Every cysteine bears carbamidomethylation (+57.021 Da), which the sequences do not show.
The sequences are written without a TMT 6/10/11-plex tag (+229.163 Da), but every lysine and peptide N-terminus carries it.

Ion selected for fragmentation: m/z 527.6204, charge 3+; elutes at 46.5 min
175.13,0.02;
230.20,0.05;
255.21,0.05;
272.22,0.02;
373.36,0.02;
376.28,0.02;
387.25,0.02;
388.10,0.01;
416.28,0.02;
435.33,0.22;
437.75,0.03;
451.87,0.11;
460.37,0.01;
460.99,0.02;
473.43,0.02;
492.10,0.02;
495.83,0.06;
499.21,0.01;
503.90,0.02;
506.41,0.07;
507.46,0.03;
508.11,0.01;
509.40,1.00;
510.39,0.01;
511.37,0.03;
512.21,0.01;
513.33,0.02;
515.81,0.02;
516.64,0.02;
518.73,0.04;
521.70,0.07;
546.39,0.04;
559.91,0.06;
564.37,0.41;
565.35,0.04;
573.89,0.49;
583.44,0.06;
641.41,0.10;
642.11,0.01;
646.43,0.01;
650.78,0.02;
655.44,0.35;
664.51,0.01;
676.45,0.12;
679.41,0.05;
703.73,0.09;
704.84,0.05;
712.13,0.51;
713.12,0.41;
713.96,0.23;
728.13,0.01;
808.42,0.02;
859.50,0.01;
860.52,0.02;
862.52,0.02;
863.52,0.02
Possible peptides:
1. WKEDEYPR, probability 99%
Mods: only the fixed ones | Formula: C67[13C]8H111N15[15N]2O20 | Calculated monoisotopic mass: 1579.8400 Da | Precursor error: -0.4 ppm | Intensity explained: 56% | Bond coverage: 6 of 7 | Source protein: Kelch-like protein 15 (KLHL15, Q96M94) | Taxon: Homo sapiens | Observed mass: 1579.839 Da | Residues the ladder does not order: K2-E3
Peak assignments:
* 175.13 = y1
* 272.22 = y2
* 435.33 = y3
* 564.37 = y4
* 679.41 = y5
* 583.44 = y7++
* 416.28 = b1
* 451.87 = b3++
* 509.40 = b4++
* 573.89 = b5++
* 655.44 = b6++
* 703.73 = b7++
* 255.21 = y2-NH3
* 565.35 = y4 isotope

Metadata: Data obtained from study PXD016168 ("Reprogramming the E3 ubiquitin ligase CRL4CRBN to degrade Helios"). organism=Homo sapiens. Digestion of the proteins employed trypsin. Precursors were fragmented using CID; instrument: Orbitrap Fusion Lumos. Low-resolution MS/MS; allow 0.5 m/z on fragment masses.